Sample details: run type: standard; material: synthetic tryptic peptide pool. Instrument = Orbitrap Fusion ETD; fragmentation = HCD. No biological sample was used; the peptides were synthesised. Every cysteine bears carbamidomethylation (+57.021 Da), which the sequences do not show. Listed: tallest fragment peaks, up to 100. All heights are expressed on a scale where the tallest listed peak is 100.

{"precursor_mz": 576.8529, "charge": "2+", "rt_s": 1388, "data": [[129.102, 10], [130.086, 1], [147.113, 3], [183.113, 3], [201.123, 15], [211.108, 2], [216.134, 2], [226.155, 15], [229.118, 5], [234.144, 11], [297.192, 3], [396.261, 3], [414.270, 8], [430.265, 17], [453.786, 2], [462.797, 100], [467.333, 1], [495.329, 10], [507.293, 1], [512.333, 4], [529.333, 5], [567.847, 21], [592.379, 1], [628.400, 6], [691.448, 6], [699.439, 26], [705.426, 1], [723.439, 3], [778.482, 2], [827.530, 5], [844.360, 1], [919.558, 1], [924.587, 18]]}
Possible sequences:
- EVPKAVVPVSK	99%
Modifications: none; Calculated monoisotopic mass: 1151.6914 Da; Cleavages seen: 9 of 10; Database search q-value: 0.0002; Residues whose order the peaks leave open: P8-V9
Peak annotations:
ion	m/z
y9²⁺	462.797
y7	699.439
prec-H2O²⁺	567.847
y9	924.587
y4	430.265
a2	201.123
int(PK)	226.155
y2	234.144
int(PKAVV)	495.329
y1-H2O	129.102
y8²⁺	414.270
y6	628.400
y8	827.530
b2	229.118
y5	529.333
y10²⁺	512.333
y1	147.113
b7	723.439
int(PKA)	297.192
int(VPKA)	396.261
y2-H2O	216.134
b2-H2O	211.108
b9	919.558
b7-H2O	705.426
int(PKAVVP)	592.379
b5-H2O	507.293
y1-NH3	130.086